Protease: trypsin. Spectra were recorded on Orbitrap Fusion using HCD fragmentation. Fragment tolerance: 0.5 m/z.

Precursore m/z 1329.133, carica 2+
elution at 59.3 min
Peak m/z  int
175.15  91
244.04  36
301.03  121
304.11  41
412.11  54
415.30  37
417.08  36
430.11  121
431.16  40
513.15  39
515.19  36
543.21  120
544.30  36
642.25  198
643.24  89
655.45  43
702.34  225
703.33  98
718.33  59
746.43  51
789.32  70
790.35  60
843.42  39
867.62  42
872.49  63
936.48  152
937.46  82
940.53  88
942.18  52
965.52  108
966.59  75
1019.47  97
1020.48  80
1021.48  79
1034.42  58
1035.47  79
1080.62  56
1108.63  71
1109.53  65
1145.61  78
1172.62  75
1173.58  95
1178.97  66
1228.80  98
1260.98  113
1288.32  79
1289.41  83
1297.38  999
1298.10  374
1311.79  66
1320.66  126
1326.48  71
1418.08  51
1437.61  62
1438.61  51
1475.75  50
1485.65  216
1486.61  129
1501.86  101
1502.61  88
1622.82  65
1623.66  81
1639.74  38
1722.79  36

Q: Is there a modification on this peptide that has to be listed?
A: Yes, this peptide has oxidation on M7.

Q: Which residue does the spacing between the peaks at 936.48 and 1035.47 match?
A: The residue matching the gap of 98.99 is valine (V), residue mass 99.07.

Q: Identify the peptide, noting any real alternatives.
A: HYEIVFM[+15.9949]VHPDQSEQVPGMIER [near certain, 99%]

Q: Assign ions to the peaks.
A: 175.15 y(1) | 301.03 b(2) | 304.11 y(2) | 412.11 b(3)-H2O | 417.08 y(3) | 430.11 b(3) | 431.16 b(3) iso1 | 515.19 a(4) | 543.21 b(4) | 544.30 b(4) iso1 | 642.25 b(5) | 643.24 b(5) iso1 | 702.34 y(6) | 703.33 y(6) iso1 | 789.32 b(6) | 936.48 b(7) | 937.46 b(7) iso1 | 1035.47 b(8) | 1145.61 y(10) | 1172.62 b(9) | 1178.97 y(20) 2+ | 1260.98 y(21) 2+ | 1485.65 y(13) | 1486.61 y(13) iso1 | 1622.82 y(14) | 1623.66 y(14) iso1

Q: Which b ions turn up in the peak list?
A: b2, b3, b4, b5, b6, b7, b8 and b9.

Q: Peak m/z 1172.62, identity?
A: Assignment for m/z 1172.62: b(9), i.e. the first 9 residues (HYEIVFMVH), charge 1+.

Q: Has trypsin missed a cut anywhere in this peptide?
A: Missed sites: 0.

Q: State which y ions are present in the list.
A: y1, y2, y3, y6, y10, y13, y14, y20 and y21.